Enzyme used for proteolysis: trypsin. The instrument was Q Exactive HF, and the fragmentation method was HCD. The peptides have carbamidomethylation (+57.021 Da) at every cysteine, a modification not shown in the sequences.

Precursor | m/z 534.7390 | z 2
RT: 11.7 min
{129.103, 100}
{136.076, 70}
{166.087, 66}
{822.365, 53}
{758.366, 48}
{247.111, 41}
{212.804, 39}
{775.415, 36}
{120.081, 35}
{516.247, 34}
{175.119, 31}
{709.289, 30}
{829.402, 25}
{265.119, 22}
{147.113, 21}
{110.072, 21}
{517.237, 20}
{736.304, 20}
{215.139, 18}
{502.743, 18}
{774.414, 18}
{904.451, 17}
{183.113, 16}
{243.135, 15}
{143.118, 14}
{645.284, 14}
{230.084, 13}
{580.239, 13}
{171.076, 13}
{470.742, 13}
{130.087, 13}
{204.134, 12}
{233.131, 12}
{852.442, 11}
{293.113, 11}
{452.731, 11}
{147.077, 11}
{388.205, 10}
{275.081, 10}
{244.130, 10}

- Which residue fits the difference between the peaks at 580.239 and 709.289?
  Delta = 129.050; match: glutamate (E) (residue mass 129.043).

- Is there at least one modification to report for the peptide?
  Yes, the following: oxidation on M2 and oxidation on M6.

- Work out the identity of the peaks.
  y1: 175.119
y4: 580.239
y5: 709.289
y6: 822.365
b2: 247.111
y5-CH4SO: 645.284
y6-CH4SO: 758.366
b2-CH4SO: 183.113
precursor-CH4SO++: 502.743

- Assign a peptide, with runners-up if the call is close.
  - VM(+15.99)IEEM(+15.99)ER 0.99

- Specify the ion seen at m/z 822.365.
  m/z 822.365 is labelled y6, which refers to the last 6 residues (IEEMER), charge 1+.